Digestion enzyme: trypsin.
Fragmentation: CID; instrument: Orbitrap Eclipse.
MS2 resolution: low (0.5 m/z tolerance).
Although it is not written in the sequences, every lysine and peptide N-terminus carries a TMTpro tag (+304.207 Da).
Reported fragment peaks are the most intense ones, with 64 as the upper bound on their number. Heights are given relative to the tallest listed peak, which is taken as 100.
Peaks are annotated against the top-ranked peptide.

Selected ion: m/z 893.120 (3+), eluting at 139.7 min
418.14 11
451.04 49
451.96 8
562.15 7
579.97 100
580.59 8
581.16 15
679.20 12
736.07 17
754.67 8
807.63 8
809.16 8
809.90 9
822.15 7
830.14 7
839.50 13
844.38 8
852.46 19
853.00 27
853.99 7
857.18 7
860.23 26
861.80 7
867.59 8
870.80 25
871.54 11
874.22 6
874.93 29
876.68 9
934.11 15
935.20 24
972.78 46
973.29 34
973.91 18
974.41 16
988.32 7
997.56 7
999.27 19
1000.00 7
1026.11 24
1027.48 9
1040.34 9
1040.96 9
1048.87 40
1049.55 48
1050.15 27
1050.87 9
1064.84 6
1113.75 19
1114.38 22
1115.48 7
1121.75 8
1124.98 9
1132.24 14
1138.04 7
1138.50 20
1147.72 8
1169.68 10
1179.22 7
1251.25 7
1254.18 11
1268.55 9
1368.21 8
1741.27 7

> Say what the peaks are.
451.04 y1 +K, 579.97 y2 +E, 679.20 y3 +V, 1050.15 y6 +IEE, 1179.22 y7 +E, 754.67 y10++ +NQS, 853.00 y12++ +PV, 934.11 y13++ +Y, 973.29 b5, 870.80 b12++, 935.20 b13++ +E, 1000.00 b14++ +E, 1049.55 b15++ +V, 562.15 y2-H2O, 861.80 b12-H2O++, 1040.34 b15-H2O++, 451.96 y1 iso1

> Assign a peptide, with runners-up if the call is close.
ENDFYPVNQSEIEEVEK
Confidence: 99%
Runners-up: n/a